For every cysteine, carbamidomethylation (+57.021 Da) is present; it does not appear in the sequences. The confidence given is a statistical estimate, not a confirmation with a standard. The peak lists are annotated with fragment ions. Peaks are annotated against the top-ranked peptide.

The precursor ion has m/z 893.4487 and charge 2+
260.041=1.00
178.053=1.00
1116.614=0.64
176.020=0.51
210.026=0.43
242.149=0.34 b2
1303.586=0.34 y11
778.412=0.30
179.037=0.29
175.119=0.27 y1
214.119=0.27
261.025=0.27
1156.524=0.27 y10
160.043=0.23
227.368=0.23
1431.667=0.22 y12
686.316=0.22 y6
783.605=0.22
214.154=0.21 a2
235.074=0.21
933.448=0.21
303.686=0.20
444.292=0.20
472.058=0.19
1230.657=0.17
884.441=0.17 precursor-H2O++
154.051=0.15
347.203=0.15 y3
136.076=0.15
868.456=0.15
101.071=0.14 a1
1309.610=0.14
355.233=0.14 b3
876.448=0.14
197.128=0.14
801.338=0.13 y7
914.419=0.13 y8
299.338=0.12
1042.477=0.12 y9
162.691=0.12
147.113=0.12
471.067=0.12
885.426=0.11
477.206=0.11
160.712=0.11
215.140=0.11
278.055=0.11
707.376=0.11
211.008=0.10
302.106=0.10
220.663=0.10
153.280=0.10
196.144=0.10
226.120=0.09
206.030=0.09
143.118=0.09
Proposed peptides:
#1 QLIQFNQLDSHDTAR 99%
Modifications: none
Elemental formula: C76H120N24O26
Calculated monoisotopic mass: 1784.8806 Da
Intensity explained: 23%
Bonds covered: 10 of 14
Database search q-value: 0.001

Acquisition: Protein cleavage by trypsin. Spectra from Q Exactive.